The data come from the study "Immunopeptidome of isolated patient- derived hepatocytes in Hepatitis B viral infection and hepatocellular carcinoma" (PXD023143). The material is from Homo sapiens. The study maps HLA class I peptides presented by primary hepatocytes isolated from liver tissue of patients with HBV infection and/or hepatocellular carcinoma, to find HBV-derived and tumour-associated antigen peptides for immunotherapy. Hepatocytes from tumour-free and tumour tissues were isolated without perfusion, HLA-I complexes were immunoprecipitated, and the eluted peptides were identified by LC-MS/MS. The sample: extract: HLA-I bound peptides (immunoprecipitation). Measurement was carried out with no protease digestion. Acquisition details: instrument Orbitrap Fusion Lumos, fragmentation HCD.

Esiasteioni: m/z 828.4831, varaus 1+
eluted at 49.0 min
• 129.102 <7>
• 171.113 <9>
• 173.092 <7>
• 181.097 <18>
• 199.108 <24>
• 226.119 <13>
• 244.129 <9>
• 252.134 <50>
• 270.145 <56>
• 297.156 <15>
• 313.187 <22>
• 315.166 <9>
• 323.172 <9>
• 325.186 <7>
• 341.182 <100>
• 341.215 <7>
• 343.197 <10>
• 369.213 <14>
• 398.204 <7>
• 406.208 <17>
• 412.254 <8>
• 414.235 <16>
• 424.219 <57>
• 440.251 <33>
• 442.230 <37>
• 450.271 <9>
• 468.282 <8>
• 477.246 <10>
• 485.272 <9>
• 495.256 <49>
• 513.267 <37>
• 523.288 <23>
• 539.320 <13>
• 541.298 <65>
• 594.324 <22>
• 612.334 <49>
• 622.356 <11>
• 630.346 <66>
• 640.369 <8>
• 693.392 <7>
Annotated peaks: 630.346 (y7), 468.282 (b5), 539.320 (b6 +A), 640.369 (b7 +T), 171.113 (y2-H2O), 343.197 (y4-H2O), 414.235 (y5-H2O), 612.334 (y7-H2O), 450.271 (b5-H2O), 622.356 (b7-H2O), 693.392 (b8-H2O), 226.119 (int(TAA-H2O)), 244.129 (int(TAA)), 252.134 (int(PTA-H2O)), 270.145 (int(PTA)), 315.166 (int(AATA)), 341.182 (int(PTAA)), 369.213 (int(VPTA)), 442.230 (int(PTAAT)), 513.267 (int(PTAATA))
Proposed peptide: VVPTAATAV
Est. probability: 0.95
Formula: C37H65N9O12; Calculated mass: 827.4753 Da; Error: +0.7 ppm; Explained intensity: 56%; Backbone bonds with an ion: 4 of 8; Source protein: Complement C4-B (C4B, P0C0L5); Protein positions: 901-909; Organism: Homo sapiens; Neutral mass: 827.476 Da; Order taken from the database: P3-A5, A8-V9